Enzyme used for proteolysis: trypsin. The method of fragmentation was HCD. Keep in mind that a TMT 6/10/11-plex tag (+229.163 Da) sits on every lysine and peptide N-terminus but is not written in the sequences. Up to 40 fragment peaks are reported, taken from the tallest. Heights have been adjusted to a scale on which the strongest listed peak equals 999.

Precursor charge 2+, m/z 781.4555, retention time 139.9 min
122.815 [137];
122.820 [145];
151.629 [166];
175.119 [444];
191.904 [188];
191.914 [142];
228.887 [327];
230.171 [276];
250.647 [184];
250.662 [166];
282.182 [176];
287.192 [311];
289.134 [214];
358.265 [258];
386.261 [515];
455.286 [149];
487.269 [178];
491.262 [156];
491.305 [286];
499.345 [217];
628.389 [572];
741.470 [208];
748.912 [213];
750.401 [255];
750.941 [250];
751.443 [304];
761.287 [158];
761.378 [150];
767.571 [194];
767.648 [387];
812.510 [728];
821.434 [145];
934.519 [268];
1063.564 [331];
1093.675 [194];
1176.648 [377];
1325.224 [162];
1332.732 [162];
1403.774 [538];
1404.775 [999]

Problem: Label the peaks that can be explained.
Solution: 175.119 -> y1, 750.401 -> y6, 821.434 -> y7, 934.519 -> y8, 1063.564 -> y9, 1176.648 -> y10, 287.192 -> b1, 386.261 -> b2, 499.345 -> b3, 628.389 -> b4, 741.470 -> b5, 812.510 -> b6, 1093.675 -> b9, 289.134 -> y2-NH3, 358.265 -> a2, 282.182 -> internal IAP, 455.286 -> internal VIEI, 230.171 -> whole tag

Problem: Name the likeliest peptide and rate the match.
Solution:
1. GVIEIAPLAYMR, 99%